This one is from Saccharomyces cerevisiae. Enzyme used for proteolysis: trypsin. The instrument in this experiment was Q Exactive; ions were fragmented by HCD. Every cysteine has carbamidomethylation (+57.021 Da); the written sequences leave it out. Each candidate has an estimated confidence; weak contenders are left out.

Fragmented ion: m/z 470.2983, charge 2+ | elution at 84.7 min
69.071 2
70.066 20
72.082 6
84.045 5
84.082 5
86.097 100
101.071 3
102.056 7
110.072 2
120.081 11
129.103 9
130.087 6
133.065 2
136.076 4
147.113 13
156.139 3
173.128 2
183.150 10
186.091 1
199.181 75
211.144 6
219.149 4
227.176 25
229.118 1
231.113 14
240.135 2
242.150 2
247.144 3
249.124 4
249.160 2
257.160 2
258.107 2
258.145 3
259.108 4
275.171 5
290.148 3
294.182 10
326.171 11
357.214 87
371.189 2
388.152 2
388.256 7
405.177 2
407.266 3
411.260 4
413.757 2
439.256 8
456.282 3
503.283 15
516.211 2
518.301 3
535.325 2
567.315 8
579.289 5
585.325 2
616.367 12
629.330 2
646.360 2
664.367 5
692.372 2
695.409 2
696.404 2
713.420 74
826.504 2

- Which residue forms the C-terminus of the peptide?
  Lysine, i.e. K.

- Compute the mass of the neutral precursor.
  In daltons, 938.582, from (m/z − 1.00728) × 2.

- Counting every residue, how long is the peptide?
  8 residues.

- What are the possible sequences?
  ILPLDLQK
ID confidence: confident

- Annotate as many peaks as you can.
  {"86.097": "immonium L/I", "357.214": "y6++", "199.181": "a2", "713.420": "y6", "227.176": "b2", "70.066": "immonium P", "503.283": "y4", "147.113": "y1", "616.367": "y5", "326.171": "internal-PLD", "183.150": "internal-LP-CO", "129.103": "y1-H2O", "439.256": "internal-LPLD", "567.315": "internal-PLDLQ", "388.256": "y3", "211.144": "internal-LP", "130.087": "y1-NH3", "84.082": "immonium K-NH3", "275.171": "y2", "84.045": "immonium Q-NH3", "258.145": "y2-NH3", "101.071": "immonium Q", "413.757": "y7++", "257.160": "y2-H2O", "242.150": "internal-LQ", "695.409": "y6-H2O", "826.504": "y7", "229.118": "internal-LD"}

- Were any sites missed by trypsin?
  None were missed.

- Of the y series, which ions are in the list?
  y1, y2, y3, y4, y5, y6 and y7.

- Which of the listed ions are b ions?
  b2.

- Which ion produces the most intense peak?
  For m/z 86.097, the assignment is immonium L/I: the immonium ion of leucine or isoleucine.